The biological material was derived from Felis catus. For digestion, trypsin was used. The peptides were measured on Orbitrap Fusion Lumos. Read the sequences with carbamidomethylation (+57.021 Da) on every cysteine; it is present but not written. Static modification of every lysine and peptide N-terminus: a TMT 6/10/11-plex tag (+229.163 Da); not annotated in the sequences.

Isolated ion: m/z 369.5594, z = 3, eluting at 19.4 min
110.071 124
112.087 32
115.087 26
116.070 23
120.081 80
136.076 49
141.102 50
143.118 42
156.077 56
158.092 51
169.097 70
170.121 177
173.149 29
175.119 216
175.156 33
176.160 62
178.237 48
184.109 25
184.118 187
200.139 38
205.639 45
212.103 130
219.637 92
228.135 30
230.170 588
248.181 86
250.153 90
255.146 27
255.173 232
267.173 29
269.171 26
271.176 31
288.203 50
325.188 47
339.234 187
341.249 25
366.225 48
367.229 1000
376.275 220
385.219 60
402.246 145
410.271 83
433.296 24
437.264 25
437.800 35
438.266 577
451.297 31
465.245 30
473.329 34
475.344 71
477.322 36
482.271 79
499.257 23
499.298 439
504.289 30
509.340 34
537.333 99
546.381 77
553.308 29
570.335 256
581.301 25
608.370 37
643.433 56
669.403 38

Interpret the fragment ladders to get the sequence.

At charge 3+, a precursor m/z of 369.5594 gives a neutral mass of 1105.656 Da.

The y ladder begins at 19.018 (water plus a proton) and is read from the C-terminus:
y1 175.119: +156.101 = R
y2 288.203: +113.084 = L/I
y3 402.246: +114.043 = N
y4 499.298: +97.052 = P
y5 570.335: +71.037 = A
y6 669.403: +99.068 = V
From the last y ion up to MH+: 437.26 = a gap that fits A + H, after taking off the terminal +229.16 (order open)

The b series is read from the N-terminus and starts from a proton (1.007):
b1 367.229: +366.222 = H with the terminal +229.16
b2 438.266: +71.037 = A
b3 537.333: +99.067 = V
b4 608.370: +71.037 = A

Record: peptide HAVAPNLR, matched; mass 1105.656 Da, calculated. Note that the steps do not separate L from I.

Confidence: 99%
What each peak is:
- immonium H, 110.071
- immonium R-NH3, 112.087
- int AP-CO, 141.102
- y1-NH3, 158.092
- int AP, 169.097
- y1, 175.119
- int PN-CO, 184.109
- b1++, 184.118
- int NL-CO, 200.139
- int PN, 212.103
- b2++, 219.637
- int NL, 228.135
- whole tag, 230.170
- y4++, 250.153
- b3++, 269.171
- y2-NH3, 271.176
- y2, 288.203
- int PNL, 325.188
- a1, 339.234
- b1, 367.229
- y3-NH3, 385.219
- y3, 402.246
- a2, 410.271
- b2, 438.266
- y4-NH3, 482.271
- y4, 499.298
- a3, 509.340
- b3, 537.333
- y5-NH3, 553.308
- y5, 570.335
- b4, 608.370
- y6, 669.403